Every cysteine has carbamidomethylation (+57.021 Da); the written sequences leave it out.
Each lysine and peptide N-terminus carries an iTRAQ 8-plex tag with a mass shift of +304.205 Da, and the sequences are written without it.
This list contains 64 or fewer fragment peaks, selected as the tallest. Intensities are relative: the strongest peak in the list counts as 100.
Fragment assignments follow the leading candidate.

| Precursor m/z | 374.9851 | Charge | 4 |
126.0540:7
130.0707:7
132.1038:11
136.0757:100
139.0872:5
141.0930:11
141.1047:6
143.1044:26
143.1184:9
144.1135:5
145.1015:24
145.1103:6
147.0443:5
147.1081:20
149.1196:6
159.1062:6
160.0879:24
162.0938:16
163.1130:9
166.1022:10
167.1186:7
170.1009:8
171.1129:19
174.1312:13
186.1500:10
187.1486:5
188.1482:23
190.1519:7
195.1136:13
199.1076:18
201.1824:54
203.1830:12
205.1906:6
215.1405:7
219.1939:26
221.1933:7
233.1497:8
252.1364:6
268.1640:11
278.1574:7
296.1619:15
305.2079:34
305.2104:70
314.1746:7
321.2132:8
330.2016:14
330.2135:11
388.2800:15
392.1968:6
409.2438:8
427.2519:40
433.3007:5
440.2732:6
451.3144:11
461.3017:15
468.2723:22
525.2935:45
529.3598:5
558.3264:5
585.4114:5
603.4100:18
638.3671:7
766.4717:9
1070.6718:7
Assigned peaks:
- 132.1038: y1 +L
- 233.1497: y2 +T
- 330.2016: y3 +P
- 427.2519: y4 +P
- 468.2723: b1 +Y
- 525.2935: b2 +G
- 1070.6718: b4 +LK
- 215.1405: y2-H2O
- 409.2438: y4-H2O
- 440.2732: a1
- 603.4100: int(GLK)
- 136.0757: imm. Y
- 305.2104: whole tag
Rank 1: YGLKPPTL [secure, 99%]
Modifications: only the fixed ones
Molecular formula: C57[13C]14H117N15[15N]2O17
Precursor mass error: -7.4 ppm
Cleavages seen: 6 of 7
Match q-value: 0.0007
Order not fixed by the main ion series: L3-K4

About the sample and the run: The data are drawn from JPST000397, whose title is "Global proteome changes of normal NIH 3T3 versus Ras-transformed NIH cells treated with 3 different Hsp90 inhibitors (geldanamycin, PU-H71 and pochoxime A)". Sample species: Mus musculus. Recorded for this sample: material: cultured fibroblast cells; time: 24 h treatment; medium: DMEM with 10% fetal bovine serum; mixed in run: normal NIH-3T3 and Ras-transformed NIH-3T3 cells treated with vehicle (DMSO), geldanamycin, PU-H71 or pochoxime A. The digestion used trypsin. Data acquired on TripleTOF 5600.